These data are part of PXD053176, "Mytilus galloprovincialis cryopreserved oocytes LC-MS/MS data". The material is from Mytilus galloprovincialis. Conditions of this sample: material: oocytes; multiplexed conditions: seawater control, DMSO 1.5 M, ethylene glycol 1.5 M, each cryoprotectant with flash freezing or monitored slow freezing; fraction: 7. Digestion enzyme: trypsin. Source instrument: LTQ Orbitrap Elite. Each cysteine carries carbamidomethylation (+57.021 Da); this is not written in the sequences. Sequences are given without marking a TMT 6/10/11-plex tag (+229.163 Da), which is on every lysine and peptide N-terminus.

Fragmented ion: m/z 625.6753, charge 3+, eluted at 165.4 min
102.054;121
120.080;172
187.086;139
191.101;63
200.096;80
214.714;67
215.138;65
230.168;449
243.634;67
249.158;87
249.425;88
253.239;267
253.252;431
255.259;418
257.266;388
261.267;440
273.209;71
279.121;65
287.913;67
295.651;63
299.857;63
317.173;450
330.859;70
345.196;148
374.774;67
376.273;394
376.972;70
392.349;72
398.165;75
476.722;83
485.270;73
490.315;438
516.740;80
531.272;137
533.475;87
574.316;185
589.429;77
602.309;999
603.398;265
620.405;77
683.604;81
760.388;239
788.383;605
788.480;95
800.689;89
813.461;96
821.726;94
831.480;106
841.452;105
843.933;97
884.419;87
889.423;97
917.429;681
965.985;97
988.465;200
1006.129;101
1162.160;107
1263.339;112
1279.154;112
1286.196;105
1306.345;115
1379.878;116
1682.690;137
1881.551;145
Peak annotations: y(1) +K = 376.273, y(2) +N = 490.315, y(3) +L = 603.398, y(5) +NA = 788.480, b(1) +D = 345.196, b(2) +W = 531.272, b(3) +A = 602.309, b(4) +W = 788.383, b(5) +E = 917.429, b(6) +A = 988.465, a(3) = 574.316, a(4) = 760.388, immonium E = 102.054, tag ion = 230.168
Putative peptide: DWAWEAVNALNK
How sure: 0.99
Theoretical neutral mass: 1874.0092 Da | Error: -2.7 ppm | Explained intensity: 44% | Protein match: alpha-1,2-Mannosidase (MGAL_10B067282, A0A8B6CP29) | Location: 682-693 | Species: Mytilus galloprovincialis | Measured neutral mass: 1874.004 Da